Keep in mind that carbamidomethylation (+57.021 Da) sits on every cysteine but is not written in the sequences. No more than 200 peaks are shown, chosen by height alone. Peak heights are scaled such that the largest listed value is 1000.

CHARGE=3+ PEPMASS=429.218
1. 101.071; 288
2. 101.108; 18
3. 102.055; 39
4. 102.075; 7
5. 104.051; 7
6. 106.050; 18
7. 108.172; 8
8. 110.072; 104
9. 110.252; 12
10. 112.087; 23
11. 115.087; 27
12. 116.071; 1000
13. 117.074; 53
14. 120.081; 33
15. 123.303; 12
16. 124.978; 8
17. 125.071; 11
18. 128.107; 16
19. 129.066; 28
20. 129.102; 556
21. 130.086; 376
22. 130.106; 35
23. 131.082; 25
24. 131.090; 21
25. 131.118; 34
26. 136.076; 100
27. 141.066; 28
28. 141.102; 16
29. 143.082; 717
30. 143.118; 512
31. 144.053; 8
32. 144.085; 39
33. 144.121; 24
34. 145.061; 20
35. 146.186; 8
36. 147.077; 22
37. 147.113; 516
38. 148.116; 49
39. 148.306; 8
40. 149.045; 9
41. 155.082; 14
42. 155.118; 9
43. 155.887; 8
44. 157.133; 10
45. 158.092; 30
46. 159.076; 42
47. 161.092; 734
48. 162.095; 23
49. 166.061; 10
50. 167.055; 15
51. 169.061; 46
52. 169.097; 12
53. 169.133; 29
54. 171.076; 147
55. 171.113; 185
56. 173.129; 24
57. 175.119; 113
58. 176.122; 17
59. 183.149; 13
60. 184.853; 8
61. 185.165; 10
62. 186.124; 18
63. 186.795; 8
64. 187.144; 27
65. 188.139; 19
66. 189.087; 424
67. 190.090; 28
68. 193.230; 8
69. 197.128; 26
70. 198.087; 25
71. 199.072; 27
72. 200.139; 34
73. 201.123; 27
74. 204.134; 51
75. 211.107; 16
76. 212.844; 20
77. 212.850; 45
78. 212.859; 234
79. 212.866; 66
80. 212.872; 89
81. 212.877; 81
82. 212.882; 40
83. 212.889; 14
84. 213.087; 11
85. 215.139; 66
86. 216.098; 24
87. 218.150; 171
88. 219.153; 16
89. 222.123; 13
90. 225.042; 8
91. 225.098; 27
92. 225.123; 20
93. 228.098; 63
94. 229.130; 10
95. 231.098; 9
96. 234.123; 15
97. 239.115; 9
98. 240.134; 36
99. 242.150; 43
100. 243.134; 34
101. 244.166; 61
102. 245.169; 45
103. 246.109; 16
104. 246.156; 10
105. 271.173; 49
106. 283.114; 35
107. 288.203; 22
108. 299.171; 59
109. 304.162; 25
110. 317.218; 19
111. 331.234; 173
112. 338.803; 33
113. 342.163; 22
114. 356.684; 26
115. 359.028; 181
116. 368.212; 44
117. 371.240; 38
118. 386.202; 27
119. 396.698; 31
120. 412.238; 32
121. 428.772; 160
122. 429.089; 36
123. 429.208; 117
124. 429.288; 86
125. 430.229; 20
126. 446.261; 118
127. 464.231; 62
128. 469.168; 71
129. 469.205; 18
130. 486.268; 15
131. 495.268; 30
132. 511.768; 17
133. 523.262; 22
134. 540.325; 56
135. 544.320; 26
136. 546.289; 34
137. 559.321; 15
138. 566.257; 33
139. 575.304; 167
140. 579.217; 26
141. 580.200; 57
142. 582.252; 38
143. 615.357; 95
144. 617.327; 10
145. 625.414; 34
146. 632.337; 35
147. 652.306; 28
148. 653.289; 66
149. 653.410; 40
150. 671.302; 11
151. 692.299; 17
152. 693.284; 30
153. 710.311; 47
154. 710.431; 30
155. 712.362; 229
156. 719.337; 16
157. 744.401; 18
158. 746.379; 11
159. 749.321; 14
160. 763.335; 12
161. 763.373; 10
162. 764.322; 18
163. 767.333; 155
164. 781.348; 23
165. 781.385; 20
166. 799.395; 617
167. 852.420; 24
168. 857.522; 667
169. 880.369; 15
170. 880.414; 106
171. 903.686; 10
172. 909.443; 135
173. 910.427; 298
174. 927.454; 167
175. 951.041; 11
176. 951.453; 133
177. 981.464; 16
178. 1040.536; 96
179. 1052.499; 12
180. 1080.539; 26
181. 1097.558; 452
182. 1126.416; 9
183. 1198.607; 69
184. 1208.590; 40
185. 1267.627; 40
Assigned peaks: 147.113 y1 +K | 218.150 y2 +A | 331.234 y3 +L | 446.261 y4 +D | 575.304 y5 +E | 712.362 y6 +H | 356.684 y6²⁺ | 799.395 y7 +S | 927.454 y8 +Q | 464.231 y8²⁺ | 1040.536 y9 +L | 1097.558 y10 +G | 1198.607 y11 +T | 189.087 b2 +ST | 246.109 b3 +G | 129.102 y1-H2O | 130.086 y1-NH3 | 200.139 y2-H2O | 201.123 y2-NH3 | 781.385 y7-H2O | 909.443 y8-H2O | 910.427 y8-NH3 | 511.768 y9-H2O²⁺ | 1080.539 y10-NH3 | 171.076 b2-H2O | 228.098 b3-H2O | 469.205 b9-H2O²⁺ | 161.092 a2 | 131.082 int TG-CO | 141.066 int TG-H2O | 143.118 int GL-CO | 159.076 int TG | 171.113 int GL | 198.087 int QS-H2O | 216.098 int QS | 225.098 int SH | 242.150 int LQ | 299.171 int GLQ | 386.202 int GLQS | 469.168 int SHED | 101.071 imm Q | 101.108 imm K | 102.055 imm E | 110.072 imm H | 102.075 imm Q isotope | 130.106 y1-H2O isotope | 131.090 y1-NH3 isotope | 144.121 int GL-CO isotope | 148.116 y1 isotope | 162.095 a2 isotope | 190.090 b2 isotope | 219.153 y2 isotope
Peptide: STGLQSHEDLAK
Posterior probability: 0.99
Lower-ranked matches: n/a
Formula: C53H88N16O21 | Calculated mass: 1284.6310 Da | Share of listed intensity explained: 52% | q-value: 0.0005 | Order not fixed by the main ion series: none

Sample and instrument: The sample analysed here came from Nicotiana benthamiana. The study isolates plant Cajal bodies from Nicotiana benthamiana leaves by fluorescence-activated nuclei and particle sorting of coilin-GFP-labelled particles and profiles them by label-free proteomics against nuclear input and negative-control samples. TurboID proximity labelling with Cajal body proteins as baits, against free TurboID, complements the isolated proteome. The deposited runs are search-engine peak list partitions, each pooling spectra from all samples of one experiment. The proteins had been digested by trypsin. Processing: isotope clusters collapsed and converted to charge 1; other peaks left as measured.